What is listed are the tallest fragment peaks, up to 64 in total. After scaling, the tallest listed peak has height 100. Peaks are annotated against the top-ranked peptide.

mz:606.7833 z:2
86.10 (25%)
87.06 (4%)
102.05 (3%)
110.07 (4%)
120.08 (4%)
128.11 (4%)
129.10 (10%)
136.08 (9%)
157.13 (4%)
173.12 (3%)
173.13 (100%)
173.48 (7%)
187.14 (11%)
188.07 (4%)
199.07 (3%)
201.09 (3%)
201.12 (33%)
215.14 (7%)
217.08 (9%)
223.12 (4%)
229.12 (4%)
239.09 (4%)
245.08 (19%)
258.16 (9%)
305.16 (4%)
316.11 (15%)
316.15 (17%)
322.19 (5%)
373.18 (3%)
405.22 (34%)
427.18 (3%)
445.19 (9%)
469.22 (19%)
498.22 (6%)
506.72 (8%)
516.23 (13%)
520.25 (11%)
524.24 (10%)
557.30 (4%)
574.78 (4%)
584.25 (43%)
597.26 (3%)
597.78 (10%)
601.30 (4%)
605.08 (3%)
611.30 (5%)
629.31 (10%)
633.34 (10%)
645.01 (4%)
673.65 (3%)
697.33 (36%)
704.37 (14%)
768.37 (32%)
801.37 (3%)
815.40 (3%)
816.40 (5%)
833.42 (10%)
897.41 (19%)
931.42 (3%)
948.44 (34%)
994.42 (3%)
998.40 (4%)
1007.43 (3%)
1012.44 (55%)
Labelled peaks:
  322.19 y2
  469.22 y3
  584.25 y4
  697.33 y5
  768.37 y6
  897.41 y7
  1012.44 y8
  506.72 y8++
  201.12 b2
  316.15 b3
  445.19 b4
  516.23 b5
  629.31 b6
  524.24 b9++
  305.16 y2-NH3
  405.22 y3-CH4SO
  520.25 y4-CH4SO
  633.34 y5-CH4SO
  704.37 y6-CH4SO
  833.42 y7-CH4SO
  948.44 y8-CH4SO
  994.42 y8-H2O
  427.18 b4-H2O
  498.22 b5-H2O
  611.30 b6-H2O
  173.13 a2
  574.78 p-CH4SO++
  597.78 p-H2O++
  201.09 int. EA
  217.08 int. DE-CO
  229.12 int. LD
  245.08 int. DE
  316.11 int. DEA
  86.10 Imm-L/I
  102.05 Imm-E
  120.08 Imm-F
Assignment: SLDEAIDM[Oxidation]RF
ID confidence: 99%
Modifications: oxidation on M8
Chemical formula: C51H81N13O19S
Calculated monoisotopic mass: 1211.5492 Da
Precursor mass error: +2.3 ppm
Explained intensity: 83%
Neutral mass: 1211.552 Da
Order not fixed by the main ion series: S1-L2

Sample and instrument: The sample was obtained from Homo sapiens. Sample conditions: run type: fraction series; strain: SK-N-MC expressing HLA-A*02:01; material: cells; health: Ewing sarcoma; treatment: interferon gamma; dose: 100 IU/mL; time: 24 h; extract: HLA class I peptides (bb7.2 immunoprecipitation); fraction: 6. The spectra come from peptides that were not subjected to protease digestion. MS/MS on Orbitrap Fusion, fragmentation by HCD.